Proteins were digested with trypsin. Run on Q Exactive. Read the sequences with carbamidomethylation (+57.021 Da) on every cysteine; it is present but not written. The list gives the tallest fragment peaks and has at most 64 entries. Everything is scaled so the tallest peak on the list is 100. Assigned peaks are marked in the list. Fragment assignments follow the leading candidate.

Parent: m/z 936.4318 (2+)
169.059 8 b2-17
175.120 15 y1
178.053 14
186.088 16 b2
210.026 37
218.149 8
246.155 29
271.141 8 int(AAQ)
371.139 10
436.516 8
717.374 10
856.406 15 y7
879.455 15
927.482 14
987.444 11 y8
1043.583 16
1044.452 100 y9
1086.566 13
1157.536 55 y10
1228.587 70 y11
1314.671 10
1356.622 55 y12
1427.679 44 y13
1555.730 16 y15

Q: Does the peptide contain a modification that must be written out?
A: None to report.

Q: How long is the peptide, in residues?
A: Its length is 18 residues.

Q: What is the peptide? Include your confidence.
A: GQMGAAQALGMTYGQTMR 99%

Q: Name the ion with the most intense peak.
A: The peak at m/z 1044.452 is assigned to y9, which represents the last 9 residues (GMTYGQTMR), charge 1+.